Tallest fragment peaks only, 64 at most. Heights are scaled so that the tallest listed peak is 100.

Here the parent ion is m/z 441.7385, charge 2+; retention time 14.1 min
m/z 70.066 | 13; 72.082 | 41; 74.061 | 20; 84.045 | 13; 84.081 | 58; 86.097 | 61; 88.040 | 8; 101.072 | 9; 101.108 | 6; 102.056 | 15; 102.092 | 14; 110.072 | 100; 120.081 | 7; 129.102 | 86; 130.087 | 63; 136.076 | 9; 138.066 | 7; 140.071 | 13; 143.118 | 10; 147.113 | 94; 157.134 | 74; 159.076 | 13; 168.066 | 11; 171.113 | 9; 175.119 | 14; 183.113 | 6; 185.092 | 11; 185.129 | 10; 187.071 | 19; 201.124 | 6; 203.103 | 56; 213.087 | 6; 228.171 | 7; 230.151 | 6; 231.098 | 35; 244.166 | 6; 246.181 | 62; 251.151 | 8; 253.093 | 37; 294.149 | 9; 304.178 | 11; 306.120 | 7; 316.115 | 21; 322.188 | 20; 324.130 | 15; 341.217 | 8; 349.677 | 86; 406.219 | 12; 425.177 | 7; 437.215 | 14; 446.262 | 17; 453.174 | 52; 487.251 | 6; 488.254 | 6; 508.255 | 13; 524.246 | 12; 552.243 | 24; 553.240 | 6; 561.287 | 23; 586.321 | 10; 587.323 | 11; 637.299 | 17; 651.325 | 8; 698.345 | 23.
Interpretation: ALHDAEVK
Conf.: 99%
Theoretical neutral mass: 881.4607 Da
Precursor mass error: +2.0 ppm
Taxon: Caenorhabditis elegans
Residues whose order the peaks leave open: none
Assigned peaks: 72.082 -> imm V | 84.045 -> imm E-H2O | 84.081 -> imm K-NH3 | 86.097 -> imm L/I | 88.040 -> imm D | 101.108 -> imm K | 102.056 -> imm E | 110.072 -> imm H | 129.102 -> y1-H2O | 130.087 -> y1-NH3 | 147.113 -> y1 | 157.134 -> a2 | 159.076 -> internal DA-CO | 185.129 -> b2 | 187.071 -> internal DA | 228.171 -> y2-H2O | 246.181 -> y2 | 251.151 -> internal LH | 253.093 -> internal HD | 304.178 -> b3-H2O | 316.115 -> internal DAE | 322.188 -> b3 | 324.130 -> internal HDA | 349.677 -> y6++ | 406.219 -> y7++ | 437.215 -> b4 | 446.262 -> y4 | 453.174 -> internal HDAE | 508.255 -> b5 | 561.287 -> y5 | 637.299 -> b6 | 698.345 -> y6

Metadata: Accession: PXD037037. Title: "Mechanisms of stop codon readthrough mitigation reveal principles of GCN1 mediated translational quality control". The study covers Caenorhabditis elegans and Homo sapiens. Peptides were produced with trypsin as the protease. Data were collected with HCD fragmentation on Q Exactive HF.